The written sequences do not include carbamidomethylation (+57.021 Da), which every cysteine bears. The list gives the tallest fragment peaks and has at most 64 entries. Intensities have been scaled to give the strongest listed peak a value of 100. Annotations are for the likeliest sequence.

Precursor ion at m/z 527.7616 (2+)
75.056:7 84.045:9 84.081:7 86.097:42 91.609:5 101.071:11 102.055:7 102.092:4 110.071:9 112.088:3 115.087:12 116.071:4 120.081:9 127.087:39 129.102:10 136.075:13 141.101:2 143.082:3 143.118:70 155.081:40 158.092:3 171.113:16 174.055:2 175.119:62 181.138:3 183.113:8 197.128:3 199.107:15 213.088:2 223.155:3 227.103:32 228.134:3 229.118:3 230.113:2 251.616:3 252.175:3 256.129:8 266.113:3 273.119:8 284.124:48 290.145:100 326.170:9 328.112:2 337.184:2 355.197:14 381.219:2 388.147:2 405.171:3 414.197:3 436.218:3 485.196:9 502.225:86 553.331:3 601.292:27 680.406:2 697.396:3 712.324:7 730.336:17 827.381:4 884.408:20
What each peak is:
immonium E-H2O 84.05
immonium L/I 86.10
immonium E 102.06
immonium R-NH3 112.09
int GP-CO 127.09
a2 143.12
int GP 155.08
y1-NH3 158.09
b2 171.11
y1 175.12
int VP 197.13
int PE-CO 199.11
int PD 213.09
int PE 227.10
b3 228.13
int EV 229.12
int GPE-H2O 266.11
y2-NH3 273.12
int GPE 284.12
y2 290.15
int PEV 326.17
int PDD 328.11
y3-NH3 388.15
y3 405.17
y7(2+) 414.20
b5-H2O 436.22
y4-NH3 485.20
y4 502.23
y5 601.29
y6-H2O 712.32
y6 730.34
y7 827.38
y8 884.41
Candidates, best first:
- GIGPEVPDDR 0.99
Mods: none | Chemical formula: C44H71N13O17 | Monoisotopic mass: 1053.5091 Da | Cleavages seen: 8 of 9 | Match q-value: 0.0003 | Protein match: Decorin (DCN, P07585)

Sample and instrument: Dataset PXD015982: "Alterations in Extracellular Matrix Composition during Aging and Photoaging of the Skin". The sample derives from Homo sapiens. The sample: material: skin, hip. The digestion used trypsin. Data acquired on LTQ Orbitrap Velos.